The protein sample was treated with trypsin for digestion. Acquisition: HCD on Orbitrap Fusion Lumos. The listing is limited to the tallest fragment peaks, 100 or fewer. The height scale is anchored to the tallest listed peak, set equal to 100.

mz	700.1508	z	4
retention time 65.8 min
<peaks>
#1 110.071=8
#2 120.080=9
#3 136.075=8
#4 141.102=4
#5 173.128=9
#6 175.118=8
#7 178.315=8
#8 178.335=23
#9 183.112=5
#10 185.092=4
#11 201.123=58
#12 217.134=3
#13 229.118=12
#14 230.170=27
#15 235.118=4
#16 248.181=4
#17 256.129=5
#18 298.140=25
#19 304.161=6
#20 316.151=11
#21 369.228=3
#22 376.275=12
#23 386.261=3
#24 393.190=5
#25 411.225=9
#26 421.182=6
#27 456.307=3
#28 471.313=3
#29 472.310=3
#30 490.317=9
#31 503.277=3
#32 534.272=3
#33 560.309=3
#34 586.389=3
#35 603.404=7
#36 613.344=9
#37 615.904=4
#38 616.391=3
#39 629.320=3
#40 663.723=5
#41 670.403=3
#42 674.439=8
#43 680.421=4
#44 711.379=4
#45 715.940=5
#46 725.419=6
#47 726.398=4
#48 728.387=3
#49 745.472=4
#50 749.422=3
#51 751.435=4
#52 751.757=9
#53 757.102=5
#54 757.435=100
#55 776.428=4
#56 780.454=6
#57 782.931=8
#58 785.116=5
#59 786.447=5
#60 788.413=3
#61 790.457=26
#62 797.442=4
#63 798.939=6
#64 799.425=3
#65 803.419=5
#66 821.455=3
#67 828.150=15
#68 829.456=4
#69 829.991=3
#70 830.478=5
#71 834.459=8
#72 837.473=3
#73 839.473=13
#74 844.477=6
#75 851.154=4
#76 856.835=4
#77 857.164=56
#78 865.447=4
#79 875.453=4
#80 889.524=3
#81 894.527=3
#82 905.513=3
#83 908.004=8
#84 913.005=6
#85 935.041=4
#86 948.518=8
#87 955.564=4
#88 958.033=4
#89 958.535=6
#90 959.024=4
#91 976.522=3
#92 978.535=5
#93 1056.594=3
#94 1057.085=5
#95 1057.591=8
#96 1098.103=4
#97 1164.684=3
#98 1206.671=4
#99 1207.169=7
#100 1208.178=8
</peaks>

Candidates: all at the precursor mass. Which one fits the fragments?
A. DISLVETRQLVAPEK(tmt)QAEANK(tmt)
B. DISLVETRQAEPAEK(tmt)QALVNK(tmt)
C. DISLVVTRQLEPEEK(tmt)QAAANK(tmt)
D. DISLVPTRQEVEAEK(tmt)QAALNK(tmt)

DISLVPTRQEVEAEK(tmt)QAALNK(tmt), choice D. Count of matched b and y ions: 9 for A, 8 for B, 8 for C and 20 for D.

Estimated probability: 0.99
Peak labels: 376.28 is y1, 490.32 is y2, 603.40 is y3, 674.44 is y4, 745.47 is y5, 615.90 is y7^2, 680.42 is y8^2, 715.94 is y9^2, 780.45 is y10^2, 829.99 is y11^2, 894.53 is y12^2, 958.54 is y13^2, 757.44 is y16^3, 790.46 is y17^3, 828.15 is y18^3, 857.16 is y19^3, 229.12 is b2, 316.15 is b3, 726.40 is b7, 1098.10 is b18^2, 472.31 is y2-H2O, 298.14 is b3-H2O, 411.23 is b4-H2O, 201.12 is a2, 711.38 is PTRQEV internal, 230.17 is cleaved tag